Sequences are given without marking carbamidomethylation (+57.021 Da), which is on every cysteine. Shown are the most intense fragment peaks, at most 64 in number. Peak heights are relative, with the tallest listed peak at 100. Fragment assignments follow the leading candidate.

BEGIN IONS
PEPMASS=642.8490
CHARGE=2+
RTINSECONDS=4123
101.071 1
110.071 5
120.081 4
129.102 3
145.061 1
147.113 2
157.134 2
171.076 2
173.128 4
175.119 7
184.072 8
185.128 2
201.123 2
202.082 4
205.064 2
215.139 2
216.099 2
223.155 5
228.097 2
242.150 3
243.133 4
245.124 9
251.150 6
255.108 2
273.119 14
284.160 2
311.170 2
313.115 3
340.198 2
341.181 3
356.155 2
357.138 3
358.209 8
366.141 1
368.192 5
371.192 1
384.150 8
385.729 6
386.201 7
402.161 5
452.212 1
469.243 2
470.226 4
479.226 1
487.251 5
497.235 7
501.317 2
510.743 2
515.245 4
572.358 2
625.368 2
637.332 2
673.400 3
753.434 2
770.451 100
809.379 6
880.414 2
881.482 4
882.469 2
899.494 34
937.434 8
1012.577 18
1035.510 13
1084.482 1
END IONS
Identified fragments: 175.12 y1 +R, 501.32 y4 +NVL, 673.40 y6 +TA, 770.45 y7 +P, 385.73 y7++, 899.49 y8 +E, 1012.58 y9 +L, 145.06 b2 +GS, 202.08 b3 +G, 273.12 b4 +A, 386.20 b5 +L, 515.25 b6 +E, 881.48 y8-H2O, 882.47 y8-NH3, 184.07 b3-H2O, 255.11 b4-H2O, 368.19 b5-H2O, 497.24 b6-H2O, 880.41 b10-H2O, 245.12 a4, 358.21 a5, 487.25 a6, 157.13 int AL-CO, 185.13 int AL, 215.14 int LE-CO, 216.10 int SGA, 242.15 int GAL, 243.13 int LE, 371.19 int GALE
Hits:
1. GSGALEPTANVLR [confident, 99%]
Mods: none
Calculated mass: 1283.6834 Da
Intensity explained: 70%
Bonds covered: 8 of 12
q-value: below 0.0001
Neutral mass: 1283.683 Da

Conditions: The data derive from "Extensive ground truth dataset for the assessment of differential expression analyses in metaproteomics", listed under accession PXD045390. Enzymatic digestion was performed using trypsin. Note that the data were acquired on Orbitrap Exploris 480 with HCD fragmentation.